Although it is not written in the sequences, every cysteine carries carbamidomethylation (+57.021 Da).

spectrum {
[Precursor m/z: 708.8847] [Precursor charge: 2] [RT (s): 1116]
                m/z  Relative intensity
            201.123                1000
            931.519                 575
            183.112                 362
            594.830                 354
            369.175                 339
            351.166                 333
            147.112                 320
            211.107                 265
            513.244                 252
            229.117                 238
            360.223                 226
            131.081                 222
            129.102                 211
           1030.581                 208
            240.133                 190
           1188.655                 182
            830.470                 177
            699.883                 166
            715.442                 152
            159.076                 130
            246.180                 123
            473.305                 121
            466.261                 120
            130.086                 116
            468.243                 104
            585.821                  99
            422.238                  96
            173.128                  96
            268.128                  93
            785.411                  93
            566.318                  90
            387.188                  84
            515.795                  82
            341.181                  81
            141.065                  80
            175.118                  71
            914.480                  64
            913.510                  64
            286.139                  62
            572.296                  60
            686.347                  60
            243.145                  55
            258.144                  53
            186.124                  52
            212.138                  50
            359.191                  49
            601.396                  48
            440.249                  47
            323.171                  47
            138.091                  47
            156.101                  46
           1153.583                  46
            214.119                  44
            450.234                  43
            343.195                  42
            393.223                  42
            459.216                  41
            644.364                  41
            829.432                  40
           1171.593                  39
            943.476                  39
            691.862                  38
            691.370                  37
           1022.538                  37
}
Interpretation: EVGTVTDNKINVK
Match confidence: 99%
Next best: nothing close
Modifications: none; Explained intensity: 75%; Bond coverage: 12 of 12; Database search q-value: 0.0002; Observed mass: 1415.755 Da; Order taken from the database: none
Peaks accounted for:
- y1-H2O+, 129.102
- y1-NH3+, 130.086
- internal GT-CO, 131.081
- internal GT-H2O, 141.065
- y1+, 147.112
- internal GT, 159.076
- internal NV-CO, 186.124
- a2+, 201.123
- b2-H2O+, 211.107
- internal NV, 214.119
- b2+, 229.117
- internal NK, 243.145
- y2+, 246.180
- a3+, 258.144
- b3-H2O+, 268.128
- b3+, 286.139
- y3-NH3+, 343.195
- a4+, 359.191
- y3+, 360.223
- b4-H2O+, 369.175
- b4+, 387.188
- internal TDNK, 459.216
- y8++, 466.261
- b5-H2O+, 468.243
- y4+, 473.305
- y9++, 515.795
- y10++, 566.318
- y11-H2O++, 585.821
- y11++, 594.830
- y5+, 601.396
- y12++, 644.364
- parent-H2O++, 699.883
- y6+, 715.442
- y7+, 830.470
- y8-H2O+, 913.510
- y8-NH3+, 914.480
- y8+, 931.519
- y9+, 1030.581
- b11-H2O+, 1153.583
- b11+, 1171.593
- y11+, 1188.655

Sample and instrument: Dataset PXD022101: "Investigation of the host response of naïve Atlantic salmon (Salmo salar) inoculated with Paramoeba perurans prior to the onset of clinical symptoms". The origin of the sample is Salmo salar. Sample details: material: blood serum. Protease: trypsin. The peptide ions were fragmented by HCD; the mass spectrometer was Q Exactive.